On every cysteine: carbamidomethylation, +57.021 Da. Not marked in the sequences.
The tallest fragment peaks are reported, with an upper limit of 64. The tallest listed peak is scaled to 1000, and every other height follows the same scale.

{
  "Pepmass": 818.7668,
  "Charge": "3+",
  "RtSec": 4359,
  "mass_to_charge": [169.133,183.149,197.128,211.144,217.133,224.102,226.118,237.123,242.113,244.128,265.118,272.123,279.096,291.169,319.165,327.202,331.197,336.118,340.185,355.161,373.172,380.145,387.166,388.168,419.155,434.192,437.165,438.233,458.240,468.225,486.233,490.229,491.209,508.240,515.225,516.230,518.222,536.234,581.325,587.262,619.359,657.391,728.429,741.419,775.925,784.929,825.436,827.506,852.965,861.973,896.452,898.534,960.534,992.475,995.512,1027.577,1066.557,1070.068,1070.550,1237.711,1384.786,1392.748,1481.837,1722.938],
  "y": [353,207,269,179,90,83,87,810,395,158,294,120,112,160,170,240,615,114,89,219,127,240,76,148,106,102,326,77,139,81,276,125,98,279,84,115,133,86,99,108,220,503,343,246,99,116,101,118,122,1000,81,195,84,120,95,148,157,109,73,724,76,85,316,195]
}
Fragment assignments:
331.20 → y3 +PSK
657.39 → y6 +PTK
728.43 → y7 +A
898.53 → y9 +AV
1027.58 → y10 +E
1237.71 → y12 +PL
619.36 → y12^2+
1384.79 → y13 +F
1481.84 → y14 +P
741.42 → y14^2+
784.93 → y15^2+ +S
1722.94 → y17 +PG
861.97 → y17^2+
265.12 → b2 +TY
380.15 → b3 +D
437.17 → b4 +G
536.23 → b5 +V
775.93 → y15-H2O^2+
852.97 → y17-H2O^2+
419.16 → b4-H2O
518.22 → b5-H2O
237.12 → a2
508.24 → a5
169.13 → VP-CO internal
183.15 → PL-CO internal
197.13 → VP internal
211.14 → PL internal
224.10 → PGS-H2O internal
242.11 → PGS internal
272.12 → DGV internal
279.10 → YD internal
327.20 → PTK internal
336.12 → YDG internal
340.19 → PLE internal
438.23 → PVPGS internal
486.23 → PGSPF internal
581.33 → PLEAVA internal
Possible sequences:
#1 TYDGVPVPGSPFPLEAVAPTKPSK (prob. 0.99)
Modified residues: none; Molecular formula: C114H176N26O34; Calculated mass: 2453.2842 Da; Share of listed intensity explained: 76%; Backbone bonds with an ion: 14 of 23; Organism: Homo sapiens; Precursor neutral mass: 2453.279 Da

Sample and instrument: Species: Homo sapiens. Sample conditions: clinical group: rheumatoid arthritis; material: CD14+ monocytes; treatment: tocilizumab; time: 4 months; method: LC-MS/MS Q Exactive. Which fragmentation method? HCD.